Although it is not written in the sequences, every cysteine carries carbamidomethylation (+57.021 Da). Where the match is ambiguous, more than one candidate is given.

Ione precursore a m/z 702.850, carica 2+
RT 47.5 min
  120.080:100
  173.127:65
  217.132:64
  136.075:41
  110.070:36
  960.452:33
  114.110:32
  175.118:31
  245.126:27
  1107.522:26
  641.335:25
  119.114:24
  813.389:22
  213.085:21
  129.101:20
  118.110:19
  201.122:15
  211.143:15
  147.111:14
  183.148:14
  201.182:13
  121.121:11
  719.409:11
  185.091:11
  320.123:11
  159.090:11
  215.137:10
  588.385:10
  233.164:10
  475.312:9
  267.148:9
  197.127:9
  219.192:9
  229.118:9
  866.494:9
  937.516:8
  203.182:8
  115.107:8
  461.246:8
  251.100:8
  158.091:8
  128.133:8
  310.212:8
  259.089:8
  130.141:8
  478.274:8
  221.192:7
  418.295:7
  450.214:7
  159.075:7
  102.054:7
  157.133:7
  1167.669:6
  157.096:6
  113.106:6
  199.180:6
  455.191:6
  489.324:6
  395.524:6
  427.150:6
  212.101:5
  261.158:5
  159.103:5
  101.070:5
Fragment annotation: 175.12 -> y1 | 478.27 -> y4 | 641.34 -> y5 | 813.39 -> y7 | 960.45 -> y8 | 1107.52 -> y9 | 201.12 -> b2 | 158.09 -> y1-NH3 | 461.25 -> y4-NH3 | 173.13 -> a2 | 320.12 -> internal FGD | 120.08 -> immonium F | 136.08 -> immonium Y
Candidate: SLPFFGDYFGVR
Confidence in the match: 0.99
Competing matches: none
Elemental formula: C69H93N15O17
Monoisotopic mass: 1403.6874 Da
Bond coverage: 7 of 11
Order not fixed by the main ion series: S1-L2, G6-D7, F9-V11

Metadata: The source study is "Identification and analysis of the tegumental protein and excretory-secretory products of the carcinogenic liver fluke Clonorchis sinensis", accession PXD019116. Species listed for the study: Rattus norvegicus and Clonorchis sinensis. Experimental condition: time: adult stage. The protease here was trypsin. The peptides were measured on LTQ Orbitrap Elite.